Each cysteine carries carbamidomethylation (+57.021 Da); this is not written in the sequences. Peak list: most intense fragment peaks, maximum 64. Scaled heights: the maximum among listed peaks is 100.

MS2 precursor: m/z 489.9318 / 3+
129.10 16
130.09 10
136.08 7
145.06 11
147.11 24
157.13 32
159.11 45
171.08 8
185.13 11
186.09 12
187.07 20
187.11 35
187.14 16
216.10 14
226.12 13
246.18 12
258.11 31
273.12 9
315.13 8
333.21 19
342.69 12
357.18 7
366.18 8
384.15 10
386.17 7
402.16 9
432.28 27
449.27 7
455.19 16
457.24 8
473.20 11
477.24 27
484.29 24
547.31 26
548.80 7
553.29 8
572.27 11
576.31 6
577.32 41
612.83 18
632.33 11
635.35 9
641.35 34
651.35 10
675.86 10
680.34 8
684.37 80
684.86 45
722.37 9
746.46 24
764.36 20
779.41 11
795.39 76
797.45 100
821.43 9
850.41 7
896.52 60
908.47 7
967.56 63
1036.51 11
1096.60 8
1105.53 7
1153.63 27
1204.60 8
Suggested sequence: VSGAGEAVIHDVSVK
Certainty: 0.99
Modified residues: none; Precursor mass error: +0.5 ppm; Explained intensity: 71%; Backbone bonds with an ion: 14 of 14; Protein match: Protein F37C4.5 (F37C4.5, O44400); Precursor neutral mass: 1466.774 Da; Order not shown by the fragments: none
Interpreted peaks:
| m/z | ion |
|---|---|
| 129.10 | y1-18 |
| 130.09 | y1-17 |
| 145.06 | internal-SG |
| 147.11 | y1 |
| 159.11 | a2 |
| 186.09 | internal-GAG |
| 187.07 | internal-GE |
| 187.11 | b2 |
| 216.10 | internal-SGA |
| 226.12 | b3-18 |
| 246.18 | y2 |
| 258.11 | internal-AGE |
| 273.12 | internal-SGAG |
| 315.13 | internal-GAGE |
| 333.21 | y3 |
| 342.69 | y6^2 |
| 357.18 | internal-GEAV |
| 366.18 | internal-IHD |
| 432.28 | y4 |
| 484.29 | y9^2 |
| 547.31 | y5 |
| 548.80 | y10^2 |
| 572.27 | b7 |
| 577.32 | y11^2 |
| 612.83 | y12^2 |
| 632.33 | y13-18^2 |
| 641.35 | y13^2 |
| 675.86 | y14-18^2 |
| 684.37 | y6 |
| 684.86 | y14^2 |
| 797.45 | y7 |
| 896.52 | y8 |
| 967.56 | y9 |
| 1036.51 | b11 |
| 1096.60 | y10 |
| 1153.63 | y11 |
| 1204.60 | b13-18 |

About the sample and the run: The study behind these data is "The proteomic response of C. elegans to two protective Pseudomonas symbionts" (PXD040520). Species sampled: Caenorhabditis elegans. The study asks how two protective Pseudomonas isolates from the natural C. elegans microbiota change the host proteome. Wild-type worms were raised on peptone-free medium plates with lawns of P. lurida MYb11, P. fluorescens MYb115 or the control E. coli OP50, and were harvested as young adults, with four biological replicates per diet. Sample conditions: material: whole body; genotype: wild type; treatment: Escherichia coli OP50 (control); time: 12 h post L4 (young adult); medium: peptone-free medium plates. Proteins were digested with trypsin. The measurements used Orbitrap Fusion Lumos as the mass spectrometer and HCD for fragmentation.